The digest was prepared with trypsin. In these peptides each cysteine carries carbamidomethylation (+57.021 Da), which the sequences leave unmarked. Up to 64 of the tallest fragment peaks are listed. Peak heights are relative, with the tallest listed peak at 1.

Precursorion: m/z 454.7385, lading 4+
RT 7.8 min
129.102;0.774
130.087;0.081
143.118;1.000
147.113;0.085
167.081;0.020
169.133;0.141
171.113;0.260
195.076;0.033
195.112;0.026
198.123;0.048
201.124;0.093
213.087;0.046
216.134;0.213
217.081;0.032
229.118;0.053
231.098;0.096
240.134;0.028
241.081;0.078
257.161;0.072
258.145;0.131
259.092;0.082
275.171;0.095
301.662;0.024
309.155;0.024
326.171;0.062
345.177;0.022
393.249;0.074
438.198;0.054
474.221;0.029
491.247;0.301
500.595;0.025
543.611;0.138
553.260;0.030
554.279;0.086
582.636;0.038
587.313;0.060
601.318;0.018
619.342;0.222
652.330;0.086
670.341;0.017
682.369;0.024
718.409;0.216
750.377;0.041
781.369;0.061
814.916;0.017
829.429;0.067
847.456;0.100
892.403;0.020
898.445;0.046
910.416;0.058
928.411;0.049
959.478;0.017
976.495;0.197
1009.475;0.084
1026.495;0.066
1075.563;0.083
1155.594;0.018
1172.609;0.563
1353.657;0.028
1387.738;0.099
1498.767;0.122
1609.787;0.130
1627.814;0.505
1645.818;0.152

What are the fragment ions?
y_1 +K 147.11, y_2 +Q 275.17, y_4 +SE 491.25, y_5 +K 619.34, y_6 +V 718.41, y_7 +E 847.46, y_8 +E 976.50, y_8^3 326.17, y_9 +V 1075.56, y_10 +P 1172.61, y_12 +SK 1387.74, y_14 +EE 1645.82, b_2 +AV 171.11, y_1-H2O 129.10, y_1-NH3 130.09, y_2-H2O 257.16, y_2-NH3 258.15, y_4-NH3 474.22, y_5-NH3^2 301.66, y_8-NH3 959.48, y_10-NH3 1155.59, y_13-H2O 1498.77, y_13-NH3^2 750.38, y_14-H2O 1627.81, a_2 143.12, int(SK-H2O) 198.12, int(VE-CO) 201.12, int(SK) 216.13, int(ES) 217.08, int(VE) 229.12, int(EE-CO) 231.10, int(EE-H2O) 241.08, int(EE) 259.09, int(ESK) 345.18, int(PVEEV) 554.28

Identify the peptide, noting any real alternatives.
AVEESKPVEEVKSEQK (very strong, 99%)

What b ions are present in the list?
b2.

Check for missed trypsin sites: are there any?
Yes; the enzyme missed 1, after K12.

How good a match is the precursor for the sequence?
From the calculated m/z, 454.7388, an error of -0.7 ppm follows.

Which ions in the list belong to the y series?
y1, y2, y4, y5, y6, y7, y8, y9, y10, y12 and y14.